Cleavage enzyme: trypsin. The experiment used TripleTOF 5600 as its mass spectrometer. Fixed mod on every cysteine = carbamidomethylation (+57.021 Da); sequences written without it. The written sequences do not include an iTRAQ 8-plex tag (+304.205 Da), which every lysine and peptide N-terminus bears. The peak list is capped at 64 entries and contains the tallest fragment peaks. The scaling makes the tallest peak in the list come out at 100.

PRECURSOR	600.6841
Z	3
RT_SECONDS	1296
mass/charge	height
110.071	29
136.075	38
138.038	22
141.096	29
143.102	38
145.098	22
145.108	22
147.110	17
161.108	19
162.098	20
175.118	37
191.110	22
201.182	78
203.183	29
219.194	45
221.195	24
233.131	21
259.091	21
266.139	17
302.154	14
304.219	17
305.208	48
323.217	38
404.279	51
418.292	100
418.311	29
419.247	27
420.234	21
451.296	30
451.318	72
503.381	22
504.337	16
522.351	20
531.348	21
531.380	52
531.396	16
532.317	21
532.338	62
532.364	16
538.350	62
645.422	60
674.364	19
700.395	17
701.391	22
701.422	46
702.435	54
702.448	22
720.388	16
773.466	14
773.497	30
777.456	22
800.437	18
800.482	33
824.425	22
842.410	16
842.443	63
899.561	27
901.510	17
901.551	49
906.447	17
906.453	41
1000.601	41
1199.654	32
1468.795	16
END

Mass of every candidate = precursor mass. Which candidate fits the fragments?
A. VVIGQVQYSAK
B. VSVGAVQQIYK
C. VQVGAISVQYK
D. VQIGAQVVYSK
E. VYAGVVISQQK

Final answer: D, VQIGAQVVYSK. The b and y ions that match come to 3 for A, 2 for B, 3 for C, 12 for D and 2 for E.

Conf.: almost certain
Marked peaks: 451.318 = y1+, 538.350 = y2+, 701.422 = y3+, 800.482 = y4+, 899.561 = y5+, 404.279 = b1+, 532.338 = b2+, 645.422 = b3+, 702.448 = b4+, 773.497 = b5+, 901.551 = b6+, 1000.601 = b7+, 504.337 = a2+, 136.075 = imm. Y